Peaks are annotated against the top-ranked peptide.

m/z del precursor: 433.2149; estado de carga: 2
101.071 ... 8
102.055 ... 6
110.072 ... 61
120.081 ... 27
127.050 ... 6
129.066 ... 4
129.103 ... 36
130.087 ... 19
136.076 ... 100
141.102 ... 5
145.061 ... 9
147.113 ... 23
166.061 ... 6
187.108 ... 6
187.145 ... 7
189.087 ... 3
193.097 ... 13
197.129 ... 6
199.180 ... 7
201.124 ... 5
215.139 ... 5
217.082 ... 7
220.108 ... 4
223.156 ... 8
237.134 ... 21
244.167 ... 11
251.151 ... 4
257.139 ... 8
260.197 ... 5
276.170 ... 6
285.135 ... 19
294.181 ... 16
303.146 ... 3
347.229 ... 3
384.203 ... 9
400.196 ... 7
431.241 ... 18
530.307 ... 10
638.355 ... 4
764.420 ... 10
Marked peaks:
136.08	immonium Y
110.07	immonium H
129.10	y(1)-H2O
120.08	immonium F
147.11	y(1)
237.13	internal VH
285.14	internal HF
130.09	y(1)-NH3
431.24	y(3)
294.18	y(2)
530.31	y(4)
145.06	a(2)
384.20	internal VHF
257.14	internal HF-CO
400.20	internal YVH
276.17	y(2)-H2O
Candidate: DGYVHFK (very strong, 98%)
Mods: none | Calculated monoisotopic mass: 864.4130 Da | Intensity explained: 73% | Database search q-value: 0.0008 | Order not shown by the fragments: D1-Y3

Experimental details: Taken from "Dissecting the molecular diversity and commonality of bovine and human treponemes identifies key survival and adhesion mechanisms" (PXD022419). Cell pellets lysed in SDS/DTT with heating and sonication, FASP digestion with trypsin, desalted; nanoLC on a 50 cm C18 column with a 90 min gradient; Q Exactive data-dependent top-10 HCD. Sample conditions: organism: Treponema pedis; material: cell pellet. The protease here was trypsin. Measurements were performed with Q Exactive as the instrument.